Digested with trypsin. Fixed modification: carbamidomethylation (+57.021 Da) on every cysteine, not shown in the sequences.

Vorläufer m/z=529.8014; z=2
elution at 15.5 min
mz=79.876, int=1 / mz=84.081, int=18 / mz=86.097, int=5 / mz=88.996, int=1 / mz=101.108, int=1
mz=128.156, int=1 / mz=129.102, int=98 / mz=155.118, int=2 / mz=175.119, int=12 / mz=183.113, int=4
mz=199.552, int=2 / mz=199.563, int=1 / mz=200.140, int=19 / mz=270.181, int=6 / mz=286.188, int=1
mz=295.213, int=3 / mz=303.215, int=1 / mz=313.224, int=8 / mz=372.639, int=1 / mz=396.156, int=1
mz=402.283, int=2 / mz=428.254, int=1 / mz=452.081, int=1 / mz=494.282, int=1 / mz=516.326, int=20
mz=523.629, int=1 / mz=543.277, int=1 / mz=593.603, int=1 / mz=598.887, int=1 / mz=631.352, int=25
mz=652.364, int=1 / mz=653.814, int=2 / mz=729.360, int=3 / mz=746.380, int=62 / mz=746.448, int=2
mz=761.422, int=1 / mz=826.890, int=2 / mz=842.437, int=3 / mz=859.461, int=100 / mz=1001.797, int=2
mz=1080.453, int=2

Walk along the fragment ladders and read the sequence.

The 2+ precursor ion, m/z 529.8014, has neutral mass 1057.588 Da.

Take water plus a proton (19.018) as the start and read the y series from the C-terminus:
y1 175.119: +156.101 = R
y2 303.215: +128.096 = K
y3 402.283: +99.068 = V
y4 516.326: +114.043 = N
y5 631.352: +115.026 = D
y6 746.380: +115.028 = D
y7 859.461: +113.081 = L/I
End of the y ladder to MH+: 199.13 = tentatively A + K, order unknown

For the b series, read from the N-terminus and start from a proton (1.007):
b2 200.140: +199.133 = tentatively A + K, order unknown
b3 313.224: +113.084 = L/I
b4 428.254: +115.030 = D
b5 543.277: +115.023 = D

Combined: <199.133>LDDNVKR. These steps give only the mass of each gap. L is written for L/I.

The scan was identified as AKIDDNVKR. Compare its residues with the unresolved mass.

199.133 Da is AK, whose residues add up to 199.132.
Calculated mass 1057.588 Da; observed 1057.588 Da.

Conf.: 99%
Peak identities:
- Imm-K-NH3, 84.081
- Imm-L/I, 86.097
- Imm-K, 101.108
- y1+, 175.119
- b2-NH3+, 183.113
- b2+, 200.140
- y2-NH3+, 286.188
- b3-H2O+, 295.213
- y2+, 303.215
- b3+, 313.224
- y3+, 402.283
- b4+, 428.254
- y8++, 494.282
- y4+, 516.326
- b5+, 543.277
- y5+, 631.352
- y6-NH3+, 729.360
- y6+, 746.380
- y7-NH3+, 842.437
- y7+, 859.461